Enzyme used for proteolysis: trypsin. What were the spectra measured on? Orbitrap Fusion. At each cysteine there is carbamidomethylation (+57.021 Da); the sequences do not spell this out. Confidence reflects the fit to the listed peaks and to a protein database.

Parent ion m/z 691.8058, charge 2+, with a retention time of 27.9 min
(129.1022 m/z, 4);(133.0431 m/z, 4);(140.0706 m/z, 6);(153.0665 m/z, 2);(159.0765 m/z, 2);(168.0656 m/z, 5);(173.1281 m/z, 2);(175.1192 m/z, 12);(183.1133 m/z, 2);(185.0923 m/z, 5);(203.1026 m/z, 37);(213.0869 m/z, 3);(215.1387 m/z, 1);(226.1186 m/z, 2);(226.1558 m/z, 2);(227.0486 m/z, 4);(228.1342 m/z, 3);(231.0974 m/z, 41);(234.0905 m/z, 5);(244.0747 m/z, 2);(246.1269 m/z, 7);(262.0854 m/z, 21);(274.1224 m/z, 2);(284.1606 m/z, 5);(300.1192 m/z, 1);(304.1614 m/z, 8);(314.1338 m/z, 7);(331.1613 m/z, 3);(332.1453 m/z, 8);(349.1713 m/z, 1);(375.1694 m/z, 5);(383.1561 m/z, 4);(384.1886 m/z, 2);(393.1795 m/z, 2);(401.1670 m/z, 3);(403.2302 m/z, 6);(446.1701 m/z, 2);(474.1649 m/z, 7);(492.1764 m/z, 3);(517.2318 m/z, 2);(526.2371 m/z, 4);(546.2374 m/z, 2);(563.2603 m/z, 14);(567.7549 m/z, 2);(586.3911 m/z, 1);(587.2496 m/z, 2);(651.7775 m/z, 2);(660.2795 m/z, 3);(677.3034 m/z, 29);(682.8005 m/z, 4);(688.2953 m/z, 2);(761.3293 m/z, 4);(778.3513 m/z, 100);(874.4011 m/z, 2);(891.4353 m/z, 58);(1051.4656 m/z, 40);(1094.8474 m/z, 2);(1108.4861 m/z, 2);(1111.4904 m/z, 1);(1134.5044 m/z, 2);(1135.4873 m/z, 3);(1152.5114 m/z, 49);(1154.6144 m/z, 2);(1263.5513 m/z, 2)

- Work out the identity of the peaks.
  m/z 175.1192: y1 +R
m/z 304.1614: y2 +E
m/z 403.2302: y3 +V
m/z 563.2603: y4 +C
m/z 677.3034: y5 +N
m/z 778.3513: y6 +T
m/z 891.4353: y7 +I
m/z 1051.4656: y8 +C
m/z 526.2371: y8^2
m/z 1152.5114: y9 +T
m/z 231.0974: b2 +TE
m/z 332.1453: b3 +T
m/z 492.1764: b4 +C
m/z 546.2374: y4-NH3
m/z 660.2795: y5-NH3
m/z 761.3293: y6-NH3
m/z 874.4011: y7-NH3
m/z 517.2318: y8-H2O^2
m/z 1134.5044: y9-H2O
m/z 1135.4873: y9-NH3
m/z 567.7549: y9-H2O^2
m/z 1263.5513: y10-H2O
m/z 213.0869: b2-H2O
m/z 314.1338: b3-H2O
m/z 474.1649: b4-H2O
m/z 587.2496: b5-H2O
m/z 688.2953: b6-H2O
m/z 203.1026: a2
m/z 682.8005: precursor-H2O^2
m/z 215.1387: internal-IT
m/z 234.0905: internal-TC-CO
m/z 244.0747: internal-TC-H2O
m/z 246.1269: internal-CI-CO
m/z 262.0854: internal-TC
m/z 274.1224: internal-CI
m/z 375.1694: internal-TCI
m/z 133.0431: C(cam) immonium

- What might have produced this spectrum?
  TETCITNCVER [high]

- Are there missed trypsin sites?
  Missed sites: 0.

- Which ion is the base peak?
  m/z 778.3513 corresponds to y6, i.e. the last 6 residues (TNCVER), charge 1+.